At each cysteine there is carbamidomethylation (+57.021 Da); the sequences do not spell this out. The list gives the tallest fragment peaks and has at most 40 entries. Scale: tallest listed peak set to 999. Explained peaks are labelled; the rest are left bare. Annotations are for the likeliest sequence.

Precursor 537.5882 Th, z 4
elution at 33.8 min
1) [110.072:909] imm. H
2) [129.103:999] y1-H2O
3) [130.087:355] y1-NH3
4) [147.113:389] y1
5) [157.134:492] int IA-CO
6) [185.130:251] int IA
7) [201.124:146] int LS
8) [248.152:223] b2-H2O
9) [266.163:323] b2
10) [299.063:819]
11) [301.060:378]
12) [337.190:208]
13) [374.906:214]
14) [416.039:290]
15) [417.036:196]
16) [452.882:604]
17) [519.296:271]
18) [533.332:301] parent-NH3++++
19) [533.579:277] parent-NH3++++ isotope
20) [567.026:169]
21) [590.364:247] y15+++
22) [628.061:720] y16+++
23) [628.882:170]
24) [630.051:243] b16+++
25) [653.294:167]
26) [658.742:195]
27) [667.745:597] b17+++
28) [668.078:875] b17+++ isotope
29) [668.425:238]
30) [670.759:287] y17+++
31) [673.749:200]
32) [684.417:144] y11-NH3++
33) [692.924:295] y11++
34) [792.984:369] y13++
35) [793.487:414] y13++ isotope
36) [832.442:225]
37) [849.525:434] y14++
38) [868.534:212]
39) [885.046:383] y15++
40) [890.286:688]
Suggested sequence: HKIALSIQKLRERQSVLK
Confidence in the match: secure
Formula: C95H171N31O25
Monoisotopic mass: 2146.3062 Da
Precursor error: +8.1 ppm
Source protein: Protein Smaug homolog 2 (SAMD4B, Q5PRF9)
Protein positions: 347-364
Organism: Homo sapiens

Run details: The analysed material came from Homo sapiens. For digestion, trypsin was used. Fragmentation = HCD.